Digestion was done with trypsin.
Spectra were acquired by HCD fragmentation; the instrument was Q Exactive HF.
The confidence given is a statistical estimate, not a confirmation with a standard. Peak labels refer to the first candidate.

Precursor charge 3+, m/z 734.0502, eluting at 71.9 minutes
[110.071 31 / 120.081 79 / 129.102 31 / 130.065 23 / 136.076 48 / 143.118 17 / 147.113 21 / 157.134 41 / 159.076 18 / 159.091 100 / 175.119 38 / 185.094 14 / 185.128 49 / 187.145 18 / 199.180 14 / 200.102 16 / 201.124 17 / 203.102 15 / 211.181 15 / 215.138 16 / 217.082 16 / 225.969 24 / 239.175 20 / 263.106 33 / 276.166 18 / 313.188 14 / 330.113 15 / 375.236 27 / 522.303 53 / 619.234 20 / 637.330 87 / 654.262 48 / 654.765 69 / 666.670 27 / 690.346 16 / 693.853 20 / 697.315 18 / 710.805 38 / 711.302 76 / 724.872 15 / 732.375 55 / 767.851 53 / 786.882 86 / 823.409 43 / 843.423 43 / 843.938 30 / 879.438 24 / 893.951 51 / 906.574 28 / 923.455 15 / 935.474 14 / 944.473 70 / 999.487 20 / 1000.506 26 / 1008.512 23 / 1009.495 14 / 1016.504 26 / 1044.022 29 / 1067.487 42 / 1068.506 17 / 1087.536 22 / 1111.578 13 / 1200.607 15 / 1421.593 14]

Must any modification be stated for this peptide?
Yes, the peptide is modified: carbamidomethylation on C16.

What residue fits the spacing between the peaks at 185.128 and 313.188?
Gap: 128.060 | Match: glutamine (Q) | Residue mass: 128.059

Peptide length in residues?
20 residues in total.

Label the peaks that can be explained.
| m/z | ion |
|---|---|
| 147.113 | y1 +K |
| 732.375 | y7 |
| 879.438 | y8 +F |
| 1016.504 | y9 +H |
| 1087.536 | y10 +A |
| 1200.607 | y11 +I |
| 693.853 | y12^2 +W |
| 786.882 | y14^2 +GE |
| 843.423 | y15^2 +L |
| 893.951 | y16^2 +T |
| 944.473 | y17^2 +T |
| 1008.512 | y18^2 +Q |
| 1044.022 | y19^2 +A |
| 185.128 | b2 +IA |
| 313.188 | b3 +Q |
| 1000.506 | b9 |
| 129.102 | y1-H2O |
| 935.474 | y17-H2O^2 |
| 157.134 | a2 |
| 185.094 | int TT-H2O |
| 187.145 | int TL-CO |
| 200.102 | int AQ |
| 203.102 | int TT |
| 215.138 | int TL |
| 110.071 | immonium H |
| 120.081 | immonium F |
| 159.091 | immonium W |

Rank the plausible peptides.
IAQTTLGEWIAHFPAC[+57.0215]LGSK
Confidence in the match: fairly confident, 90%

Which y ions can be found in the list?
y1, y7, y8, y9, y10, y11, y12, y14, y15, y16, y17, y18 and y19.

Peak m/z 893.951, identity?
The annotation at m/z 893.951 is y16^2, which stands for the last 16 residues (TLGEWIAHFPACLGSK), charge 2+.

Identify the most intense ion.
m/z 159.091 represents immonium W, namely the immonium ion of tryptophan.